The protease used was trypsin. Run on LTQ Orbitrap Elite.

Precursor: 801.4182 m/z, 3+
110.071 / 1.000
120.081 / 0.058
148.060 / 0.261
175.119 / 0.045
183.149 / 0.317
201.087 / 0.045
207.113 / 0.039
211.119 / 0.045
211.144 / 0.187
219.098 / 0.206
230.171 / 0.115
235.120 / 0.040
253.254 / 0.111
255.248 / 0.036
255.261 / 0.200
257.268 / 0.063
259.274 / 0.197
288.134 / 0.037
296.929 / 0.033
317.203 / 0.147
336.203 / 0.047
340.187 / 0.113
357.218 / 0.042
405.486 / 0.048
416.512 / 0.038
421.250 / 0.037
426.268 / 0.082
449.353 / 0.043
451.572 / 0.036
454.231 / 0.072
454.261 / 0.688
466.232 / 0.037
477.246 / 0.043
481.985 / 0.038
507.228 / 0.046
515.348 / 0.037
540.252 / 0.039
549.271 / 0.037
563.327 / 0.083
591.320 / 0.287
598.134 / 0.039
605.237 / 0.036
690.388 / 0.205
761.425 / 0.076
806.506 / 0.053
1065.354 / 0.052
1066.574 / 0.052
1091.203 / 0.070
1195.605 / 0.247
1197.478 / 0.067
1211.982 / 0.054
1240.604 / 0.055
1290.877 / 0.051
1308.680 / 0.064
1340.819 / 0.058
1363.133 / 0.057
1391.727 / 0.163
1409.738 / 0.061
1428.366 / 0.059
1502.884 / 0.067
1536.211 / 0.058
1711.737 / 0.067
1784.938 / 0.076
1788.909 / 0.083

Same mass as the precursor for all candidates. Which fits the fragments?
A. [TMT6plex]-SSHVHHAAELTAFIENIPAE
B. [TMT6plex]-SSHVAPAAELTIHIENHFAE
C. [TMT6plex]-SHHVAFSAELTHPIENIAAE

Best fit: C

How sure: confident
Peak assignments:
m/z 110.071: immonium H
m/z 454.261: b2
m/z 183.149: int. PI-28
m/z 591.320: b3
m/z 148.060: y1
m/z 1195.605: b9
m/z 219.098: y2
m/z 690.388: b4
m/z 211.144: int. PI
m/z 1391.727: b11-18
m/z 317.203: b1
m/z 230.171: whole tag
m/z 340.187: int. PIE
m/z 563.327: a3
m/z 426.268: a2
m/z 761.425: b5
m/z 454.231: int. PIEN
m/z 1308.680: b10
m/z 1409.738: b11
m/z 120.081: immonium F
m/z 201.087: y2-18
m/z 477.246: int. HPIE
m/z 235.120: int. HP